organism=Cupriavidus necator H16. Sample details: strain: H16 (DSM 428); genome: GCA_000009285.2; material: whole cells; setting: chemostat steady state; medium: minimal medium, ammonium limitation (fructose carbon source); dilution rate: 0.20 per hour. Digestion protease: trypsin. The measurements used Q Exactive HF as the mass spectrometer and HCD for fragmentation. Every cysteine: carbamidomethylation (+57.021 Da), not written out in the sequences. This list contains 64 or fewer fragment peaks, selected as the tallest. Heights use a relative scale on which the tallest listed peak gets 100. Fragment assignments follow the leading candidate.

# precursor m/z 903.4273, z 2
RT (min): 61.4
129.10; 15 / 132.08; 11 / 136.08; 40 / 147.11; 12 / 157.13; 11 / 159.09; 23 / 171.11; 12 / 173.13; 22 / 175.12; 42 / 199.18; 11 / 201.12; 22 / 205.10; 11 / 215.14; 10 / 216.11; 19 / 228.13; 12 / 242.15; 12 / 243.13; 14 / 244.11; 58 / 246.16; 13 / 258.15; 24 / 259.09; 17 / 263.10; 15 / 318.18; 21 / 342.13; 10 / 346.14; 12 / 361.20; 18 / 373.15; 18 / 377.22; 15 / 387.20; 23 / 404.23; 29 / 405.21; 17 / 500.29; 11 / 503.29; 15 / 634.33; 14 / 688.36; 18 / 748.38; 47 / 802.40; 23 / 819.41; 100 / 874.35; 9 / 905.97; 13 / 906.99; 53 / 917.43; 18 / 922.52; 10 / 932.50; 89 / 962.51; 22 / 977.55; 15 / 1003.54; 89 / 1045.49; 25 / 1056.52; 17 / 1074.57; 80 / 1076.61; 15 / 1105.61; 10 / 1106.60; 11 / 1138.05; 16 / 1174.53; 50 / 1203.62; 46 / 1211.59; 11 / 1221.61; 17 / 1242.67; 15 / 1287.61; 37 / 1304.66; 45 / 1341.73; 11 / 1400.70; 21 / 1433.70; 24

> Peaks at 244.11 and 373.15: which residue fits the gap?
For a gap of 129.04, the match is glutamate (E), with residue mass 129.04.

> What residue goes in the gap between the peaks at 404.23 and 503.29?
A difference of 99.06 is observed; it matches valine (V), residue mass 99.07.

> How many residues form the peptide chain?
It contains 17 residues.

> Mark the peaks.
175.12: y1 +R
246.16: y2 +A
404.23: y4 +SA
503.29: y5 +V
634.33: y6 +M
748.38: y7 +N
819.41: y8 +A
932.50: y9 +L
1003.54: y10 +A
1074.57: y11 +A
1203.62: y12 +E
1304.66: y13 +T
1433.70: y14 +E
244.11: b2 +GW
373.15: b3 +E
874.35: b8
387.20: y4-NH3
216.11: a2
258.15: internal-VSA
259.09: internal-EE
159.09: W immonium

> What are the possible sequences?
GWEETEAALANMVSAAR
How sure: firm
Also possible: none

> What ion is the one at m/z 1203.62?
The ion observed at m/z 1203.62 is y12. It represents the last 12 residues (EAALANMVSAAR), charge 1+.

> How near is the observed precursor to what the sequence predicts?
Computed m/z 903.4280, giving -0.7 ppm error.